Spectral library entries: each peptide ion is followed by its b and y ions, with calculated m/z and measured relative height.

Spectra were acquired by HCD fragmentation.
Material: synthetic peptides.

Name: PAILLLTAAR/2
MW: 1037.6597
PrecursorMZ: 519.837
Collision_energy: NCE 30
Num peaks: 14
169.097 100 b2
175.119 4 y1
246.156 3 y2
282.181 77 b3
317.193 9 y3
395.265 44 b4
418.241 35 y4
508.349 19 b5
531.325 69 y5
621.433 5 b6
644.409 89 y6
757.493 93 y7
870.577 67 y8
941.614 34 y9

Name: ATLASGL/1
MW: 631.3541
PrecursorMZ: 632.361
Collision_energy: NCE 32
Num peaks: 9
132.102 33 y1
173.092 43 b2
189.123 67 y2
276.155 70 y3
286.176 100 b3
347.193 37 y4
357.213 63 b4
444.245 13 b5
460.277 17 y5

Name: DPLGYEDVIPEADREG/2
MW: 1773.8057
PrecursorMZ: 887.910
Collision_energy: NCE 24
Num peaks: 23
213.087 8 b2
326.171 12 b3
361.183 4 y3
383.193 16 b4
476.210 4 y4
546.256 14 b5
547.247 6 y5
675.298 12 b6
676.290 4 y6
773.342 100 y7
781.870 2 y14++
790.325 8 b7
830.397 5 y15++
850.394 2 b15++
886.427 24 y8
889.394 28 b8
985.495 8 y9
1002.478 31 b9
1100.522 12 y10
1229.564 16 y11
1392.628 7 y12
1449.649 14 y13
1562.733 2 y14

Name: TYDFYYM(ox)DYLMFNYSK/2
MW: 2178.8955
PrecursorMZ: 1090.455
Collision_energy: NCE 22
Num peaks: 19
234.145 9 y2
265.118 9 b2
380.145 52 b3
397.208 14 y3
511.251 32 y4
527.214 32 b4
658.320 56 y5
690.277 40 b5
789.360 39 y6
853.340 13 b6
900.886 26 y13++
902.444 35 y7
958.400 15 y14++
1065.507 30 y8
1180.534 31 y9
1327.570 61 y10
1391.550 12 b10
1490.633 100 y11
1800.765 13 y13

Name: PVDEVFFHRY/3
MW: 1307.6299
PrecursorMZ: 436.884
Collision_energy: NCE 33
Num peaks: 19
182.081 12 y1
197.128 17 b2
238.124 14 y3++
311.658 5 y4++
312.155 28 b3
338.182 25 y2
385.193 12 y5++
434.727 4 y6++
441.198 54 b4
475.241 83 y3
499.248 5 y7++
540.266 15 b5
556.762 8 y8++
606.296 21 y9++
622.310 95 y4
769.378 100 y5
868.446 23 y6
997.489 13 y7
1112.516 12 y8

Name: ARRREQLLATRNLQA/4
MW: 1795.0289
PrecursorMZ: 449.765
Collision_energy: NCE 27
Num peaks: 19
218.114 2 y2
266.488 5 b6+++
270.677 5 b4++
304.182 6 b7+++
335.199 1 b5++
341.877 15 b8+++
365.556 9 b9+++
384.247 1 b3
399.228 2 b6++
451.272 6 b11+++
455.770 5 b7++
489.287 38 b12+++
512.312 9 b8++
526.982 100 b13+++
547.831 4 b9++
564.330 9 y10++
569.668 86 b14+++
702.389 2 y6
773.426 3 y7

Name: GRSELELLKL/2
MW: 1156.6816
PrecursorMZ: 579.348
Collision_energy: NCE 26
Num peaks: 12
132.102 2 y1
260.197 29 y2
373.281 4 y3
393.211 6 b7++
449.753 3 b8++
486.365 2 y4
513.801 2 b9++
543.289 2 b5
672.331 14 b6
785.415 34 b7
898.499 100 b8
1026.594 3 b9

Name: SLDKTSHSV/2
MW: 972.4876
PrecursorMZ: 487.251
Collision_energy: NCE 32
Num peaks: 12
118.086 9 y1
201.123 55 b2
205.118 51 y2
342.177 21 y3
385.196 50 b7++
387.193 24 y7++
428.712 31 b8++
429.209 31 y4
530.257 17 y5
658.352 36 y6
769.384 19 b7
773.379 100 y7

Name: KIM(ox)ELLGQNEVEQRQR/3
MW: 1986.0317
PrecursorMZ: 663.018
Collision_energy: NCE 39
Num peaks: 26
175.119 55 y1
195.114 5 b3++
242.186 14 b2
294.172 31 y4++
303.178 31 y2
358.694 5 y5++
408.228 31 y6++
459.279 5 y3
472.749 7 y7++
518.264 5 b4
529.771 10 y8++
587.337 36 y4
593.800 17 y9++
622.311 83 y10++
631.348 12 b5
678.853 100 y11++
716.380 10 y5
735.395 90 y12++
744.432 7 b6
799.916 79 y13++
815.448 12 y6
873.434 24 y14++
929.976 10 y15++
944.491 5 y7
1058.534 5 y8
1243.614 7 y10

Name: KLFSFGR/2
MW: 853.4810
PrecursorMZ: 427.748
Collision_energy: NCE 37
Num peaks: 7
175.119 15 y1
232.140 4 y2
242.186 4 b2
379.209 7 y3
466.241 29 y4
613.309 100 y5
726.393 59 y6

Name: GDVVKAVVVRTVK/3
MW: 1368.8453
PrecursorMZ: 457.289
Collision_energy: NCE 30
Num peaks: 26
147.113 24 y1
173.056 17 b2
246.181 2 y2
272.124 55 b3
301.703 2 y5++
347.229 2 y3
351.237 12 y6++
371.193 10 b4
400.771 7 y7++
436.290 36 y8++
499.287 5 b5
500.337 100 y9++
503.330 12 y4
512.319 5 b10++
549.872 76 y10++
562.843 17 b11++
570.325 17 b6
599.406 24 y11++
602.398 33 y5
612.377 17 b12++
669.393 19 b7
701.467 36 y6
768.461 2 b8
800.535 19 y7
871.572 45 y8
999.667 2 y9

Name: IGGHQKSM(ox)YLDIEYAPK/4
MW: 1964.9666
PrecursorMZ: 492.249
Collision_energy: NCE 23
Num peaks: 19
147.113 3 y1
239.637 7 y4++
244.166 33 y2
315.203 12 y3
340.164 1 b9+++
360.700 2 y6++
365.193 1 b4
416.201 8 b11+++
478.266 50 y4
493.252 6 b5
509.742 6 b9++
566.284 7 b10++
607.309 23 y5
618.301 4 y16+++
623.798 100 b11++
680.340 38 b12++
720.393 3 y6
744.861 10 b13++
835.420 5 y7